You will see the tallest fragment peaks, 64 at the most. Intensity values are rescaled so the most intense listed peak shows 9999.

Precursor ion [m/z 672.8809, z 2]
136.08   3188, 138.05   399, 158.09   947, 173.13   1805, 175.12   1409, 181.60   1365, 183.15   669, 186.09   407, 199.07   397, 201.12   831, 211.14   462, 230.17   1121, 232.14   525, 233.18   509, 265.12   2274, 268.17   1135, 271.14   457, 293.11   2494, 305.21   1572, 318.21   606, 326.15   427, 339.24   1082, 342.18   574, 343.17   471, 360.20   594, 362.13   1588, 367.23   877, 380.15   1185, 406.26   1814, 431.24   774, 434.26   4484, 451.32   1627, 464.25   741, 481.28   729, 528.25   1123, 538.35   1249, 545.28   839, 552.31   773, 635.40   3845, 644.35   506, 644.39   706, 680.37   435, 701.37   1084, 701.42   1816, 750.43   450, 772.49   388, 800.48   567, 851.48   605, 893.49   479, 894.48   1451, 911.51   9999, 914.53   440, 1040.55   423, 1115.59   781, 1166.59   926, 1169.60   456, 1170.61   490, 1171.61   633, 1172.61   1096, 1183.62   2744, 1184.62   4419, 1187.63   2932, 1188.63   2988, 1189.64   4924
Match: (+304.21)-EPLGVNAQGR 99%
Modifications: a TMTpro tag on the N-terminus
Monoisotopic mass: 1343.7482 Da
Explained intensity: 40%
Cleavages seen: 8 of 9
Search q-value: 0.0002
Organism: Mus musculus
Neutral mass: 1343.747 Da
Order not fixed by the main ion series: P2-L3
Assignments: y1-17 at 158.09, y1 at 175.12, y2 at 232.14, int. PLG at 268.17, int. GVN at 271.14, cleaved tag at 305.21, int. GVNA at 342.18, y3-17 at 343.17, y3 at 360.20, int. PLGV at 367.23, a1 at 406.26, y4 at 431.24, b1 at 434.26, int. PLGVN at 481.28, y5-17 at 528.25, y5 at 545.28, int. PLGVNA at 552.31, y6 at 644.35, b3 at 644.39, y7 at 701.37, b4 at 701.42, a5 at 772.49, b5 at 800.48, y9-17 at 894.48, y9 at 911.51, b6 at 914.53

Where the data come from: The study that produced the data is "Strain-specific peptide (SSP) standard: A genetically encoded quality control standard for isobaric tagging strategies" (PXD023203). Organism(s): Mus musculus. The sample: material: liver; mixed channels: liver from 8 mouse strains (129S1/SvImJ, A/J, C57BL/6J, CAST/EiJ, NOD/ShiLtJ, NZO/HlLtJ, PWK/PhJ, WSB/EiJ). The peptides come from proteins digested with trypsin. Mass spectrometer Orbitrap Eclipse, fragmentation HCD.